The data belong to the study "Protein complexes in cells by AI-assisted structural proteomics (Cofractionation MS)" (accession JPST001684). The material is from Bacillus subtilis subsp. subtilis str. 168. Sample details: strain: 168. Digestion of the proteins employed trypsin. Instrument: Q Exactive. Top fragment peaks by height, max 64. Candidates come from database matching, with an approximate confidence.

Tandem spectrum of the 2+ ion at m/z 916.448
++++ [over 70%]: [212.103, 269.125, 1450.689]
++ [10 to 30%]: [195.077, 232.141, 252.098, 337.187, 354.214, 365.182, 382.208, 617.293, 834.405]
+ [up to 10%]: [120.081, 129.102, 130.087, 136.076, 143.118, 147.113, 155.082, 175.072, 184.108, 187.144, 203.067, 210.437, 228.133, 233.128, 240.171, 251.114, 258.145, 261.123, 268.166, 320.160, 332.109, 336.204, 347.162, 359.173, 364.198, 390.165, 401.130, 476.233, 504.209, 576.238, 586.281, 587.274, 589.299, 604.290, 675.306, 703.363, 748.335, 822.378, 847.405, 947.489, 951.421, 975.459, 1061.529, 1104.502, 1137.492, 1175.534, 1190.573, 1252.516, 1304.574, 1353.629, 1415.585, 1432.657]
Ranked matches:
- NPGIPYENIMVQEAEK, 99%
Formula: C80H126N20O27S | Calculated monoisotopic mass: 1830.8822 Da | Share of listed intensity explained: 77% | Backbone bonds with an ion: 12 of 15 | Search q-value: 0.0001 | Order not shown by the fragments: N1-P2, E13-E15
Identified fragments: y1 +K 147.113; y4 +EAE 476.233; y5 +Q 604.290; y6 +V 703.363; y7 +M 834.405; y8 +I 947.489; y9 +N 1061.529; y10 +E 1190.573; y11 +Y 1353.629; y12 +P 1450.689; b2 +NP 212.103; b3 +G 269.125; b4 +I 382.208; y1-H2O 129.102; y1-NH3 130.087; y2-H2O 258.145; y5-H2O 586.281; b2-NH3 195.077; b3-H2O 251.114; b3-NH3 252.098; b4-H2O 364.198; b4-NH3 365.182; a2 184.108; a4 354.214; int. PG 155.082; int. NI 228.133; int. PY-CO 233.128; int. PY 261.123; int. PGI 268.166; int. NIM 359.173; int. PYE 390.165; int. PYEN 504.209; int. PYENI 617.293; int. PYENIM 748.335; imm(Y) 136.076